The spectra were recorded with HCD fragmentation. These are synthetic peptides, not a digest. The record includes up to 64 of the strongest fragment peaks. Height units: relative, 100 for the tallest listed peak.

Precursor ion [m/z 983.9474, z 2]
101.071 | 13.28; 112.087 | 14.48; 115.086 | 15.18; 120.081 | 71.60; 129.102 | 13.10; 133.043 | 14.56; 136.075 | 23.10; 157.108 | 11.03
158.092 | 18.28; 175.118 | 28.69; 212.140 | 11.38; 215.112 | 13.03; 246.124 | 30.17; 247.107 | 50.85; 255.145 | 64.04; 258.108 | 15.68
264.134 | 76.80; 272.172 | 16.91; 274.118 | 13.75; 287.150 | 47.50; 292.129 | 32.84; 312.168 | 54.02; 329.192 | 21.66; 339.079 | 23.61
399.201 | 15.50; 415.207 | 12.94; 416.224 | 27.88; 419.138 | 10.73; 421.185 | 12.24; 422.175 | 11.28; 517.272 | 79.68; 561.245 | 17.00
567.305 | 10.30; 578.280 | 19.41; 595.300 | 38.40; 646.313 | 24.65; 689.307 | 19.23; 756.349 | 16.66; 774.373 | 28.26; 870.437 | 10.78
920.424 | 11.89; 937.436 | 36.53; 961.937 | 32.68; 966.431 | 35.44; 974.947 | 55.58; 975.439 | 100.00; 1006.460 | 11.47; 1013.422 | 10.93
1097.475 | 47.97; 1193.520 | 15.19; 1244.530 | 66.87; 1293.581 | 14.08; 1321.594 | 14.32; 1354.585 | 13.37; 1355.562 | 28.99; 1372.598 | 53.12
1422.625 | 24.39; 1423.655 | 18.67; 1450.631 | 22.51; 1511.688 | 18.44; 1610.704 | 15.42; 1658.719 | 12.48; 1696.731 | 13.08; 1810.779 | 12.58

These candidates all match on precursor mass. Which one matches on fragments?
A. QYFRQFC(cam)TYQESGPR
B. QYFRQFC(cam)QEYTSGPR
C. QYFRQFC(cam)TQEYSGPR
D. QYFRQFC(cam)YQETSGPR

It's D: QYFRQFC(cam)YQETSGPR. Matches (b and y ions) = 12 for A, 13 for B, 11 for C and 17 for D.

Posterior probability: 0.99
Ions assigned:
| m/z | ion |
|---|---|
| 101.07 | a1 |
| 112.09 | Imm-R-NH3 |
| 120.08 | Imm-F |
| 133.04 | Imm-C(cam) |
| 136.08 | Imm-Y |
| 157.11 | y1-H2O |
| 158.09 | y1-NH3 |
| 175.12 | y1 |
| 255.15 | y2-NH3 |
| 258.11 | internal-QE |
| 264.13 | a2 |
| 272.17 | y2 |
| 274.12 | b2-H2O |
| 292.13 | b2 |
| 312.17 | y3-NH3 |
| 329.19 | y3 |
| 399.20 | y4-NH3 |
| 416.22 | y4 |
| 421.19 | b3-H2O |
| 422.18 | b3-NH3 |
| 517.27 | y5 |
| 567.31 | a4 |
| 578.28 | b4-NH3 |
| 595.30 | b4 |
| 646.31 | y6 |
| 774.37 | y7 |
| 870.44 | b6 |
| 920.42 | y8-NH3 |
| 937.44 | y8 |
| 974.95 | parent-H2O++ |
| 975.44 | parent-NH3++ |
| 1013.42 | b7-NH3 |
| 1097.48 | y9 |
| 1193.52 | b8 |
| 1244.53 | y10 |
| 1293.58 | a9 |
| 1321.59 | b9 |
| 1354.59 | y11-H2O |
| 1355.56 | y11-NH3 |
| 1372.60 | y11 |
| 1422.63 | a10 |
| 1450.63 | b10 |
| 1511.69 | y12-NH3 |
| 1658.72 | y13-NH3 |